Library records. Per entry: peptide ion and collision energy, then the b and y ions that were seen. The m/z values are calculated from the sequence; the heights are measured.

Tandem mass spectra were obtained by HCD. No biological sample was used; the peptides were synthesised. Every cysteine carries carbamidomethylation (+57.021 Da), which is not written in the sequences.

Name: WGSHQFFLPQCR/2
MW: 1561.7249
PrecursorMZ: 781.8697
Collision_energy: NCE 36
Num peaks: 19
175.119 17 y1
244.108 5 b2
331.140 2 b3
335.150 9 y2
463.208 7 y3
468.199 20 b4
560.261 100 y4
596.258 14 b5
616.803 9 y9 2+
673.345 35 y5
688.830 2 y11 2+
743.326 7 b6
820.413 53 y6
890.394 6 b7
967.482 98 y7
1003.478 8 b8
1095.540 58 y8
1232.599 3 y9
1376.653 1 y11

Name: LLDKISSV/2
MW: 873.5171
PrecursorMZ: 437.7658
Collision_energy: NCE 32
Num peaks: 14
118.086 21 y1
205.118 24 y2
227.175 22 b2
292.150 7 y3
342.202 5 b3
381.224 3 y7 2+
405.234 9 y4
470.297 48 b4
533.329 16 y5
583.381 8 b5
648.356 100 y6
670.413 6 b6
757.445 5 b7
761.440 42 y7

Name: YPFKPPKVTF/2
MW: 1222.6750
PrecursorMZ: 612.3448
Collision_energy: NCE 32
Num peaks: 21
166.086 16 y1
261.123 23 b2
267.134 30 y2
344.705 1 y6 2+
366.202 1 y3
408.192 8 b3
408.753 2 y7 2+
429.747 2 b7 2+
479.281 6 b8 2+
494.297 2 y4
529.805 7 b9 2+
530.813 29 y9 2+
536.287 11 b4
591.350 8 y5
633.340 2 b5
688.403 100 y6
816.498 17 y7
858.487 3 b7
957.556 11 b8
963.566 15 y8
1060.619 7 y9

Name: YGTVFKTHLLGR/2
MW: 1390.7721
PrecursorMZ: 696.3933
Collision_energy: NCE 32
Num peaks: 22
175.119 5 y1
221.092 6 b2
232.140 5 y2
322.140 14 b3
345.224 5 y3
412.759 2 y7 2+
421.208 2 b4
458.309 6 y4
486.293 9 y8 2+
535.827 5 y9 2+
586.351 7 y10 2+
595.367 12 y5
614.862 9 y11 2+
696.415 100 y6
797.419 2 b7
824.510 20 y7
934.478 1 b8
971.578 35 y8
1047.562 2 b9
1070.647 6 y9
1171.695 1 y10
1228.716 2 y11

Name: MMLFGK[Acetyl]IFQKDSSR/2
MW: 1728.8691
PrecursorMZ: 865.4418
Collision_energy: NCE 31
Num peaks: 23
175.119 4 y1
262.151 3 y2
263.088 88 b2
349.183 39 y3
376.172 47 b3
464.210 20 y4
523.241 3 b4
575.814 8 y9 2+
592.305 24 y5
604.325 31 y10 2+
677.859 68 y11 2+
720.363 30 y6
734.401 61 y12 2+
750.368 19 b6
799.922 25 y13 2+
863.452 4 b7
867.432 81 y7
980.516 63 y8
1150.621 24 y9
1207.643 100 y10
1354.711 62 y11
1381.701 10 b11
1467.795 25 y12

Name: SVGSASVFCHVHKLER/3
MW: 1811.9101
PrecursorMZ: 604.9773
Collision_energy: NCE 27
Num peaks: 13
175.119 2 y1
187.108 16 b2
244.129 3 b3
539.782 2 y8 2+
545.341 1 y4
613.317 8 y9 2+
662.851 4 y10 2+
682.399 2 y5
706.367 15 y11 2+
741.885 11 y12 2+
785.401 8 y13 2+
813.912 100 y14 2+
918.527 1 y7

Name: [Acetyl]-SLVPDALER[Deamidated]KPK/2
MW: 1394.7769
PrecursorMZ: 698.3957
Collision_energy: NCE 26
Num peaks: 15
147.113 3 y1
243.134 50 b2
244.166 5 y2
342.202 40 b3
372.261 7 y3
527.798 99 y9 2+
529.346 3 y4
577.332 12 y10 2+
633.874 1 y11 2+
658.388 1 y5
771.472 3 y6
842.509 4 y7
957.536 3 y8
1054.589 100 y9
1153.658 1 y10

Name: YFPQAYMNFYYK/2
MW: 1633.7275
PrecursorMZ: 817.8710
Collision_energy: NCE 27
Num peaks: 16
147.113 3 y1
310.176 7 y2
311.139 7 b2
473.239 5 y3
607.287 2 b5
614.279 2 y9 2+
620.308 3 y4
662.805 100 y10 2+
734.351 5 y5
736.339 5 y11 2+
865.391 8 y6
1015.434 2 b8
1028.455 16 y7
1099.492 33 y8
1227.550 8 y9
1324.603 25 y10

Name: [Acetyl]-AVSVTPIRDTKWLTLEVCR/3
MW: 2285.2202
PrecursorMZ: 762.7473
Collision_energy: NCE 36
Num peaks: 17
175.119 59 y1
213.123 73 b2
300.155 55 b3
434.218 36 y3
500.271 8 b5
563.261 35 y4
676.345 35 y5
777.392 97 y6
788.917 9 y12 2+
890.476 68 y7
893.985 60 y14 2+
944.509 100 y15 2+
981.536 21 b9
994.043 56 y16 2+
1037.559 93 y17 2+
1076.556 42 y8
1210.679 14 b11

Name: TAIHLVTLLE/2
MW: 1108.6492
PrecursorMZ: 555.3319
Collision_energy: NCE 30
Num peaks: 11
148.060 100 y1
173.092 3 b2
261.145 72 y2
368.721 6 b7 2+
423.235 13 b4
425.263 7 b8 2+
536.319 31 b5
635.388 36 b6
736.435 51 b7
849.519 64 b8
962.603 16 b9

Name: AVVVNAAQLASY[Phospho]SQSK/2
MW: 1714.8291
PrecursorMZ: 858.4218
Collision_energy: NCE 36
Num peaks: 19
147.113 7 y1
171.113 100 b2
234.145 19 y2
270.181 94 b3
362.203 10 y3
369.250 10 b4
449.235 42 y4
483.293 6 b5
554.330 14 b6
625.367 4 b7
692.265 26 y5
779.297 63 y6
850.334 76 y7
963.418 46 y8
1091.477 2 y9
1162.514 27 y10
1233.551 14 y11
1347.594 15 y12
1446.662 2 y13

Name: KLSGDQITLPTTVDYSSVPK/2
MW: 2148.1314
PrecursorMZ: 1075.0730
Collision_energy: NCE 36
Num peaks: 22
147.113 20 y1
242.186 5 b2
244.166 100 y2
329.218 3 b3
343.234 6 y3
386.240 1 b4
430.266 4 y4
517.298 6 y5
597.306 2 y11 2+
629.325 10 b6
680.361 9 y6
742.409 14 b7
795.388 3 y7
843.457 14 b8
956.541 46 b9
995.504 2 y9
1154.642 3 b11
1193.605 12 y11
1255.689 3 b12
1354.758 2 b13
1407.737 3 y13
1469.785 4 b14

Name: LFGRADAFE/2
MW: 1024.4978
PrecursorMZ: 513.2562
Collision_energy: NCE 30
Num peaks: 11
148.060 79 y1
261.160 8 b2
295.129 29 y2
366.195 3 b7 2+
474.282 4 b4
545.319 2 b5
660.346 33 b6
731.383 100 b7
765.353 90 y7
878.452 65 b8
912.421 43 y8

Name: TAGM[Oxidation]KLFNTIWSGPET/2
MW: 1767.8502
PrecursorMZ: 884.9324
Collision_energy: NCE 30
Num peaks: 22
120.066 2 y1
173.092 4 b2
230.114 5 b3
249.108 6 y2
346.161 100 y3
377.149 8 b4
403.182 53 y4
490.214 29 y5
490.747 5 b9 2+
505.244 6 b5
618.328 17 b6
640.329 2 b11 2+
676.294 37 y6
683.845 3 b12 2+
765.396 15 b7
789.378 4 y7
879.439 10 b8
980.487 8 b9
1093.571 19 b10
1279.650 10 b11
1366.682 8 b12
1423.704 7 b13